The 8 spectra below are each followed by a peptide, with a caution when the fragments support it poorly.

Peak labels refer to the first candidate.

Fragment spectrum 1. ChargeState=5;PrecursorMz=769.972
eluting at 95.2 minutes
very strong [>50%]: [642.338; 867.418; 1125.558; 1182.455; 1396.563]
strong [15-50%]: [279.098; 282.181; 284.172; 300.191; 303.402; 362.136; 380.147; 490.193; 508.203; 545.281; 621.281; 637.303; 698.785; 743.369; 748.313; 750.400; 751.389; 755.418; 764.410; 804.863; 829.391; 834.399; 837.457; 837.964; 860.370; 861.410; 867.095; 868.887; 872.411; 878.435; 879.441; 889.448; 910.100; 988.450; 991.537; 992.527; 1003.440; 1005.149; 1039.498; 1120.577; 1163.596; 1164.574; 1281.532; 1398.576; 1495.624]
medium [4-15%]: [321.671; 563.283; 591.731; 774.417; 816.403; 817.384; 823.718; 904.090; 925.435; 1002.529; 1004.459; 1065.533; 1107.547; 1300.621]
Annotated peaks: 284.172 is y2; 743.369 is y6; 872.411 is y7; 279.098 is b2; 380.147 is b3; 508.203 is b4; 834.399 is b7; 362.136 is b3-H2O; 490.193 is b4-H2O
Candidate sequences:
1. DYTQINVGNLELSANHN[Deamidated]ILQIVDVC[Carbamidomethyl]M[Oxidation]ESEKDHK isolated at M+2, long shot
2. DYTQINVGNLELSAN[Deamidated]HNILQIVDVC[Carbamidomethyl]M[Oxidation]ESEKDHK isolated at M+2, long shot
3. DYTQINVGN[Deamidated]LELSANHNILQIVDVC[Carbamidomethyl]M[Oxidation]ESEKDHK isolated at M+2, long shot
4. DYTQINVGNLELSANHNILQIVDVC[Carbamidomethyl]M[Oxidation]ESEKDHK isolated at M+3, long shot

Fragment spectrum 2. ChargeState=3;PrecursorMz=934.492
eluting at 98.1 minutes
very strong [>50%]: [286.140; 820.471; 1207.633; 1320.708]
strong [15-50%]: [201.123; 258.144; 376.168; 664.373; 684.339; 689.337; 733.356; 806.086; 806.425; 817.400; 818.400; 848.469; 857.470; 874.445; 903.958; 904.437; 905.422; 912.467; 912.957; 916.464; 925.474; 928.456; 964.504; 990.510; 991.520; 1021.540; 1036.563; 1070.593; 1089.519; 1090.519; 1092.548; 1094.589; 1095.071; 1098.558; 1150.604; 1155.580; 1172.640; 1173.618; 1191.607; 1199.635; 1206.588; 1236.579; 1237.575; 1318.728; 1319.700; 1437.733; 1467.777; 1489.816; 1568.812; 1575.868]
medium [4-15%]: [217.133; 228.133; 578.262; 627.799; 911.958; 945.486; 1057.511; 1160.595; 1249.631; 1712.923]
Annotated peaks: 664.373 is y6; 820.471 is y8; 1318.728 is y12; 1575.868 is y15; 1712.923 is y16; 964.504 is y18++; 1094.589 is y20++; 286.140 is b3; 1249.631 is b23++; 1199.635 is y22-H2O++; 733.356 is b14-NH3++; 258.144 is a3; 376.168 is int(PMF)
Candidate sequences:
1. DGLVPMFINTHSGLFTHLGVFTLGAR isolated at M+1, toss-up
2. DGLVPMFIN[Deamidated]THSGLFTHLGVFTLGAR, toss-up
Organism: Homo sapiens

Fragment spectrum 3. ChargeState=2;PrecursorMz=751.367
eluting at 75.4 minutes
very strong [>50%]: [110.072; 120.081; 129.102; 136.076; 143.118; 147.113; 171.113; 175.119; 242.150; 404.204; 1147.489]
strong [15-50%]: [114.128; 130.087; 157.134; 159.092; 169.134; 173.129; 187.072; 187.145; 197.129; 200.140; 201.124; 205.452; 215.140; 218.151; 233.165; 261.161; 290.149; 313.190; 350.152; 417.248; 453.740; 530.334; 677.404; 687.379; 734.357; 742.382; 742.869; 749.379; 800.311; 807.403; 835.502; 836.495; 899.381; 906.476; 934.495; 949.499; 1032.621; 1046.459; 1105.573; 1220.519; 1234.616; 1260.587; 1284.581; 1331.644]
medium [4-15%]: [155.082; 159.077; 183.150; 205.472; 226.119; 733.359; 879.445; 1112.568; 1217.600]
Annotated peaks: 147.113 is y1; 218.151 is y2; 800.311 is y7; 899.381 is y8; 1046.459 is y9; 1147.489 is y10; 1260.587 is y11; 171.113 is b2; 242.150 is b3; 1284.581 is b12; 129.102 is y1-H2O; 130.087 is y1-NH3; 200.140 is y2-H2O; 201.124 is y2-NH3; 143.118 is a2; 120.081 is imm. F
Candidate sequences:
1. GLAITFVSDENDAK + a sodium ion in place of a proton (+21.982 Da) (site open), very likely

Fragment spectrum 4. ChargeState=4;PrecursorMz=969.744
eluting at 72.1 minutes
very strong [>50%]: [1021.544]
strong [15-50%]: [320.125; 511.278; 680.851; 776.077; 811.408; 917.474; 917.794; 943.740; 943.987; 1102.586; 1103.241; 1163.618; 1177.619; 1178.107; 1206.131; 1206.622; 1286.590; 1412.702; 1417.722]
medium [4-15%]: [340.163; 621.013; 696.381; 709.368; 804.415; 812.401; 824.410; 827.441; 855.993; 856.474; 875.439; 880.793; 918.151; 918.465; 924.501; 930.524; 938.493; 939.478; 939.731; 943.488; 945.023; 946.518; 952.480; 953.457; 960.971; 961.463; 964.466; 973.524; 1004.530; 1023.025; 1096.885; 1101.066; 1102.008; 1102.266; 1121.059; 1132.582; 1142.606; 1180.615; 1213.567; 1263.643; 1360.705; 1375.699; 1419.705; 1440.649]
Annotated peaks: 696.381 is y6; 811.408 is y7; 924.501 is y8; 1021.544 is y9; 511.278 is y9++; 1206.622 is y11; 1263.643 is y12; 1360.705 is y13; 680.851 is y13++; 1417.722 is y14; 709.368 is y14++; 320.125 is b3; 1412.702 is b12; 952.480 is b28+++; 1004.530 is y9-NH3; 1132.582 is y10-NH3; 1419.705 is b28-NH3++; 340.163 is int(PGGQ)
Candidate sequences:
1. GDFFPPERPQQLPH[Carbamidomethyl]GLGGIGMGLGPGGQPIDANHLNK, long shot

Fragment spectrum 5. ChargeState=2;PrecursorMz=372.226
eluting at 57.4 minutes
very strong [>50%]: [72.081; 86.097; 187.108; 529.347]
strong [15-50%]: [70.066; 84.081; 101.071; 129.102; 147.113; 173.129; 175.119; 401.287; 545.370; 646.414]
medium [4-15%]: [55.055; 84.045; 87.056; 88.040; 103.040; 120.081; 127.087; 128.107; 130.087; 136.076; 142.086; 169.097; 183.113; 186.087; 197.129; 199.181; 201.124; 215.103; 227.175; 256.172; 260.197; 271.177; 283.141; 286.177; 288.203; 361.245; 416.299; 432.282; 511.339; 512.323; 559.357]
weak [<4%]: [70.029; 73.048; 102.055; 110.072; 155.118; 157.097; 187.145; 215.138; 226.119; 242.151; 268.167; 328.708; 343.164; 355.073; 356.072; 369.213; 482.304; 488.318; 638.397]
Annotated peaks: 175.119 is y1; 488.318 is y4; 559.357 is y5; 328.708 is y6++; 369.213 is b4; 271.177 is y5-H2O++; 638.397 is y6-H2O; 157.097 is a2; 70.066 is imm. P; 86.097 is imm. L/I
Candidate sequences:
1. SPALISR, toss-up
2. SPVATLR, toss-up

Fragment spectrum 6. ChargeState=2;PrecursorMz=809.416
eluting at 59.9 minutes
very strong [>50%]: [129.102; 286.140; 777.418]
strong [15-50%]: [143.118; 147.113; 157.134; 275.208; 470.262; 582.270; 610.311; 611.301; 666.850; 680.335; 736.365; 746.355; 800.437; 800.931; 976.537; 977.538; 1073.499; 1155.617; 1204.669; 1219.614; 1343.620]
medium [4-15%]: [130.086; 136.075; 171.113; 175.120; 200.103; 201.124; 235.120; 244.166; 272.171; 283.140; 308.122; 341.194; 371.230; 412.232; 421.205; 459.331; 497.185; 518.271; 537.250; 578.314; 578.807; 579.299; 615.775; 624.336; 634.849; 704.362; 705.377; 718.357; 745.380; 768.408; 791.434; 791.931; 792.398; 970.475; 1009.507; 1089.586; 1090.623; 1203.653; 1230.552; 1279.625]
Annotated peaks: 147.113 is y1; 275.208 is y2; 459.331 is y4; 1219.614 is y10; 610.311 is y10++; 666.850 is y11++; 171.113 is b2; 286.140 is b3; 1230.552 is b11; 615.775 is b11++; 1343.620 is b12; 736.365 is b13++; 129.102 is y1-H2O; 130.086 is y1-NH3; 1155.617 is y10-CH4SO; 578.314 is y10-CH4SO++; 634.849 is y11-CH4SO++; 1279.625 is b12-CH4SO; 143.118 is a2; 777.418 is precursor-CH4SO++
Candidate sequences:
1. AVDIPHM[Oxidation]DIEALKK with a sodium ion in place of a proton (+21.982 Da); the site is not settled, very likely
Organism: Homo sapiens

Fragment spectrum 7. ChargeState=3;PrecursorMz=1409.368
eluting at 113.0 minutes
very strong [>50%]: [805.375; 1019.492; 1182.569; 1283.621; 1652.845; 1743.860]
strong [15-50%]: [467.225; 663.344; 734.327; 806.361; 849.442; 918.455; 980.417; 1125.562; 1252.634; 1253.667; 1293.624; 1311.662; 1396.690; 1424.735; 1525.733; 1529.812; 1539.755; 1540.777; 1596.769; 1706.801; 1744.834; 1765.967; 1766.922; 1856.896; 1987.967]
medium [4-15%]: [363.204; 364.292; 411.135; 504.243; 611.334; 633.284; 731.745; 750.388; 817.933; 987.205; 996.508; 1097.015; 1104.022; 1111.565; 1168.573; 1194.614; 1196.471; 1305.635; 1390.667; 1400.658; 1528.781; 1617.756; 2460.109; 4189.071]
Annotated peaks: 504.243 is y4; 633.284 is y5; 734.327 is y6; 805.375 is y7; 918.455 is y8; 1019.492 is y9; 1182.569 is y10; 1283.621 is y11; 1396.690 is y12; 1525.733 is y13; 1596.769 is y14; 1743.860 is y15; 1856.896 is y16; 1987.967 is y17; 467.225 is b4; 663.344 is b6; 750.388 is b7; 849.442 is b8; 996.508 is b9; 1125.562 is b10; 1311.662 is b12; 1424.735 is b13; 1539.755 is b14; 1652.845 is b15; 1765.967 is b16; 1293.624 is b12-H2O; 817.933 is b15-H2O++; 1111.565 is b21-NH3++
Candidate sequences:
1. HTDLPVSVFESVIDIIN[Deamidated]GEATMLFAELTYTLATEEAER, likely
2. HTDLPVSVFESVIDIINGEATMLFAELTYTLATEEAER isolated at M+1, long shot
Organism: Homo sapiens

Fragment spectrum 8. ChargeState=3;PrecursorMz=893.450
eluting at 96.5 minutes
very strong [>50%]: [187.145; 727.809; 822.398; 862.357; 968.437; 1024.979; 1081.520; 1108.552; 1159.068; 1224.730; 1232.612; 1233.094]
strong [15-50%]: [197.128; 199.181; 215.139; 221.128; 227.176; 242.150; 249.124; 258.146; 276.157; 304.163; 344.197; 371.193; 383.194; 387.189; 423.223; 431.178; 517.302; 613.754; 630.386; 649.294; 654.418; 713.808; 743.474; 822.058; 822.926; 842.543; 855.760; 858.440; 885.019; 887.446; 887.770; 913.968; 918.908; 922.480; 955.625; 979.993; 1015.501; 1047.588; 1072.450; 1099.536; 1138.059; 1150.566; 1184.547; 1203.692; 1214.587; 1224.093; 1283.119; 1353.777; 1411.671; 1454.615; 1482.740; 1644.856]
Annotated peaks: none
Candidate sequences: no peptide assigned

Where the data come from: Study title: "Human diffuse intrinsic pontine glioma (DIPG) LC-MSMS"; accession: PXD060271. Origin (species): Homo sapiens. The protein sample was treated with trypsin for digestion. Spectra were acquired by HCD fragmentation; the instrument was Q Exactive HF.